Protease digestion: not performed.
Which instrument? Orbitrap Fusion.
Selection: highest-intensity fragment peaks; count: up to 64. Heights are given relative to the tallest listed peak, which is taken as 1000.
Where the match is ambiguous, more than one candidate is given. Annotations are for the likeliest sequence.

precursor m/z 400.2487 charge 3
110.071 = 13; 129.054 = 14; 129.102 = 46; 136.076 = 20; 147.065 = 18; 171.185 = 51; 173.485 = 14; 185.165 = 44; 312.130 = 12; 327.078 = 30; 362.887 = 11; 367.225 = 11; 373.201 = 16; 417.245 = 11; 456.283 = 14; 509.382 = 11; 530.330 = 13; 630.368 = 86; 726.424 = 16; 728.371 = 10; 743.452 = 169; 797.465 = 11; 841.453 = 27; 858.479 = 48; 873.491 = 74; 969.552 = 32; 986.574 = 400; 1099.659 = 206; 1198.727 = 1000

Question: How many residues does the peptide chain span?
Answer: Residues: 10.

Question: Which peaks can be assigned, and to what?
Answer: 417.245 y3 +ERL, 530.330 y4 +I, 743.452 y6 +GR, 858.479 y7 +D, 986.574 y8 +K, 1099.659 y9 +L, 367.225 y9^3, 456.283 b4, 726.424 y6-17, 841.453 y7-17, 969.552 y8-17, 185.165 a2, 1198.727 precursor

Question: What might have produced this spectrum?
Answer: {"VLKDGRIERL": "99%"}